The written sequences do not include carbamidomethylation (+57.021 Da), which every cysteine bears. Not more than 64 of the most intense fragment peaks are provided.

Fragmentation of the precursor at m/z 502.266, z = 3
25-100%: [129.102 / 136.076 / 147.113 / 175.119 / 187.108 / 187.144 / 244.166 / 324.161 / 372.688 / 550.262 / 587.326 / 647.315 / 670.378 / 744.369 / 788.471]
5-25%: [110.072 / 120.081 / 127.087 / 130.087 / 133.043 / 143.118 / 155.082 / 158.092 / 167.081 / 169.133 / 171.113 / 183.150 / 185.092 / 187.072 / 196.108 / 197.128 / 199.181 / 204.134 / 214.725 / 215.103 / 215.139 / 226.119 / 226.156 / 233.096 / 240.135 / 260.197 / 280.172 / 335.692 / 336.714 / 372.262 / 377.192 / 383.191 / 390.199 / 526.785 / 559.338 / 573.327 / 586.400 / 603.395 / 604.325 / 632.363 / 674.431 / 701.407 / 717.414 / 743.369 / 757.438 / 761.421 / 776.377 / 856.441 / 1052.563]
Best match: LKAYEGVPPPYDR
Estimated probability: 0.90
Modifications: none
Calculated monoisotopic mass: 1503.7722 Da
Explained intensity: 21%
Bond coverage: 4 of 12
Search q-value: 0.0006
Annotation: 136.076 = immonium Y, 158.092 = y1-17, 175.119 = y1, 324.161 = y5(2+), 372.688 = y6(2+), 383.191 = int. EGVP, 550.262 = y4, 647.315 = y5, 744.369 = y6, 761.421 = b7

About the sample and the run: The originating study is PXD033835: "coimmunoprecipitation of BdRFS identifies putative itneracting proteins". organism=Brachypodium distachyon. The sample: material: leaf; health: healthy; extract: co-immunoprecipitation eluate, in-gel trypsin digest. Digestion enzyme: trypsin. Peptides were fragmented with HCD and the spectra were recorded on Q Exactive HF.